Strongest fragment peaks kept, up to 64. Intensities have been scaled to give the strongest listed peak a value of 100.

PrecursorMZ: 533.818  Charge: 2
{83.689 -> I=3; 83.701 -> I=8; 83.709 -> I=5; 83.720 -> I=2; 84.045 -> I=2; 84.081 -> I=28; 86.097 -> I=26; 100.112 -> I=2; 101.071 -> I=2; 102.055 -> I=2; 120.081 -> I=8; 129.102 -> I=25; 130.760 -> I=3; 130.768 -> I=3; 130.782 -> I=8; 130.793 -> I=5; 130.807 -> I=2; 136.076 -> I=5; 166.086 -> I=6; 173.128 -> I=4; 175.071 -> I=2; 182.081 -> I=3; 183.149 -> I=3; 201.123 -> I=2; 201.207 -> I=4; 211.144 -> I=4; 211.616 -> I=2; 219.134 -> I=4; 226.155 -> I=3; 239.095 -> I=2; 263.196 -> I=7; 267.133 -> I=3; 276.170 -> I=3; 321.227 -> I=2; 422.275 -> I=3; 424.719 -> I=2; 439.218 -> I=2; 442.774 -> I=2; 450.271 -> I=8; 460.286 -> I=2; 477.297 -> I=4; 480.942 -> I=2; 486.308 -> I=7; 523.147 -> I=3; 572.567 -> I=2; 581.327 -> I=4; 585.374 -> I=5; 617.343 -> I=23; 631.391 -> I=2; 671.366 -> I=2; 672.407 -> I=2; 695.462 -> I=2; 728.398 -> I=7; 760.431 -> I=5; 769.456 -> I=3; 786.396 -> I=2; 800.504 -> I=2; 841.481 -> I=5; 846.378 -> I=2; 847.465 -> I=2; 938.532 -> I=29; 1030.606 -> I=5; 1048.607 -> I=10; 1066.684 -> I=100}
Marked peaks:
m/z 166.086: y1
m/z 267.133: y2
m/z 581.327: y5
m/z 728.398: y6
m/z 841.481: y7
m/z 938.532: y8
m/z 226.155: b2
m/z 486.308: b4
m/z 800.504: b7
m/z 321.227: b3-H2O
m/z 695.462: b6-H2O
m/z 585.374: PLFKV internal
m/z 672.407: PLFKVS internal
m/z 84.081: Imm-K-NH3
m/z 86.097: Imm-L/I
m/z 120.081: Imm-F
First choice: KPLFKVSTF
Reliability: 0.99
Modifications: none; Theoretical neutral mass: 1065.6223 Da; Intensity explained: 31%; Source protein: Dedicator of cytokinesis protein 10 (DOCK10, Q96BY6); Protein's organism: Homo sapiens; Measured neutral mass: 1065.621 Da

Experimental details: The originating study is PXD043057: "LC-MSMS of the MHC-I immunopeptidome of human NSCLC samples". This one is from Homo sapiens. Recorded for this sample: material: lung tumor tissue; clinical group: non-small cell lung carcinoma; extract: MHC class I immunoprecipitation (W6/32), eluted peptides. The samples were not digested with a protease. Tandem mass spectra were obtained on orbitrap.